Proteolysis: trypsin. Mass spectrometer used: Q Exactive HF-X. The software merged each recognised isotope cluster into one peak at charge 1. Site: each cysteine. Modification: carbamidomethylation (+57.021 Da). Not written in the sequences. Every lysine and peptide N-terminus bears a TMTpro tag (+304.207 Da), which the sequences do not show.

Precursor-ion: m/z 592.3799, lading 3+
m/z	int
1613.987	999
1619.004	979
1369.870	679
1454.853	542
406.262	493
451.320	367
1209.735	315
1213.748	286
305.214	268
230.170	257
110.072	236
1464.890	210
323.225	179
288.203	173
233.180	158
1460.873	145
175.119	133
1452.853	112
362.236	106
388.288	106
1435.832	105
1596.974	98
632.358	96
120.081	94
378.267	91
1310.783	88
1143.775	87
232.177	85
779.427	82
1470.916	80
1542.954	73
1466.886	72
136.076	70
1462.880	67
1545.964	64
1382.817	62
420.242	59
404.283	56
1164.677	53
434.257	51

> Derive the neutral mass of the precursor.
M = (m/z − 1.00728) × 3 = 1774.118 Da.

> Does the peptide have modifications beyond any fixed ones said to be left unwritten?
The answer is no.

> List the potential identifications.
TPEFLKK (high)

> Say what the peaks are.
mz,ion
120.08,F immonium
305.21,cleaved tag
378.27,a1
406.26,b1
451.32,y1
632.36,b3
779.43,b4
1143.78,y4
1369.87,y6

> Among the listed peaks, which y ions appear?
y1, y4 and y6.

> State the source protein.
Elongation factor 1-gamma isoform X1 (EEF1G, A0A9F2R988), residues 47 to 53.

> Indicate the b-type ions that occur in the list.
b1, b3 and b4.